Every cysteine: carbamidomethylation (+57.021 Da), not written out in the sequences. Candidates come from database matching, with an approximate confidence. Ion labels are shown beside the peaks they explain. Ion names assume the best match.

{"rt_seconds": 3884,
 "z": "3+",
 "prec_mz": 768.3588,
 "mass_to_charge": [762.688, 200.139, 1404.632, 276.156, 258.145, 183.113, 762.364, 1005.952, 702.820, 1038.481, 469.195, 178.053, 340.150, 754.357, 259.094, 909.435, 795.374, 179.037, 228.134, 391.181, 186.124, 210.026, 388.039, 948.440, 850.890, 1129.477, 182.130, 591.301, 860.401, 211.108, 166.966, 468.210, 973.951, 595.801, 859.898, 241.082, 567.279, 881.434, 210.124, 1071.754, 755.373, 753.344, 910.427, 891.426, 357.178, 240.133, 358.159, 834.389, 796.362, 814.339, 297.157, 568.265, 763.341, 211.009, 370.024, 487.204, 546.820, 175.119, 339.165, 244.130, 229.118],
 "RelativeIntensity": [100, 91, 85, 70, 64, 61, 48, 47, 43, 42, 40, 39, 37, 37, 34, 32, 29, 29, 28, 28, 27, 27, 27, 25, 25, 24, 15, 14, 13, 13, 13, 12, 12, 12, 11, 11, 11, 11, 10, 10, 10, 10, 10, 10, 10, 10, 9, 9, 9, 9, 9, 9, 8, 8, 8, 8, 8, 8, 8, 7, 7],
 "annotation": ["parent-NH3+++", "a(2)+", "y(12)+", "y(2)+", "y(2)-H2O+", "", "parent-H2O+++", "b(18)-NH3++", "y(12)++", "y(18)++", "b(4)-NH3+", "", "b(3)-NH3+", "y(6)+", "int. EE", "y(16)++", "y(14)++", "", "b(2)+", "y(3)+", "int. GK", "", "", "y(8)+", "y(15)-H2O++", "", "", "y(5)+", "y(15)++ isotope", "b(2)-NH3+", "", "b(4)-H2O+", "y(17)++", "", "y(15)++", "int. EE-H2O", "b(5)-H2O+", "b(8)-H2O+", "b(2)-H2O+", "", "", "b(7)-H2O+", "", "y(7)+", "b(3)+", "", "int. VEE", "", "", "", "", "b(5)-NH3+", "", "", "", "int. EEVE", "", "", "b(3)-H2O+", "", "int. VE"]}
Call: QVEEVEGKPTEEGHYSIDEK (99%)
Modifications: none | Theoretical neutral mass: 2302.0601 Da | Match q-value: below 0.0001

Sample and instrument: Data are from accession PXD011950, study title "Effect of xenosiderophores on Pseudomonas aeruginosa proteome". organism=Pseudomonas aeruginosa PAO1. Sample details: strain: PAO1; material: cell lysate; medium: iron-starvation medium. Protease: trypsin. Mass spectrometer: Q Exactive.